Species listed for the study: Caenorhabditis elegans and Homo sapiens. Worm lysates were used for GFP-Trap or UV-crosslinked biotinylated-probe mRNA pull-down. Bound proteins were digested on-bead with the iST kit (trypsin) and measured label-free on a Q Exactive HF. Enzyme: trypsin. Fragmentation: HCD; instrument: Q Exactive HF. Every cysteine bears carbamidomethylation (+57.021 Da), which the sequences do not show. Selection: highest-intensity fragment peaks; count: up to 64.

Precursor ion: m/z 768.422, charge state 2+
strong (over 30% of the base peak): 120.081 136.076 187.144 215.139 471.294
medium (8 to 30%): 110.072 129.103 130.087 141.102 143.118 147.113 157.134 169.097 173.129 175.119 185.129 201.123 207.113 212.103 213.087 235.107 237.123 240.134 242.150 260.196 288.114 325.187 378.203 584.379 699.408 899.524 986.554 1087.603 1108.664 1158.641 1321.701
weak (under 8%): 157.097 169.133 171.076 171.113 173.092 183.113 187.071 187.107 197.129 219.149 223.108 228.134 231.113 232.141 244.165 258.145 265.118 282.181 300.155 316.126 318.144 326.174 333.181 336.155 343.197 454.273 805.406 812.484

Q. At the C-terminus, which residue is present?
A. The residue is lysine (K).

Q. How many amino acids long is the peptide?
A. Residues: 14.

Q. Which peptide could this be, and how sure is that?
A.
#1 TLYATSSIDLPNIK (99%)

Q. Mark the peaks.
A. {"187.144": "a2", "471.294": "y4", "136.076": "imm. Y", "215.139": "b2", "147.113": "y1", "584.379": "y5", "129.103": "y1-H2O", "212.103": "int PN", "378.203": "b3", "235.107": "int YA", "1087.603": "y10", "325.187": "int LPN", "201.123": "int SI", "699.408": "y6", "207.113": "int YA-CO", "986.554": "y9", "130.087": "y1-NH3", "173.129": "int SI-CO", "1158.641": "y11", "899.524": "y8", "1321.701": "y12", "260.196": "y2", "454.273": "y4-NH3", "318.144": "int YAT-H2O", "173.092": "int AT", "183.113": "int SI-H2O", "197.129": "b2-H2O", "336.155": "int YAT", "326.174": "int DLP", "228.134": "int NI", "812.484": "y7"}

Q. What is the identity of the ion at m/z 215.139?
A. The signal at m/z 215.139 corresponds to b2, namely the first 2 residues (TL), charge 1+.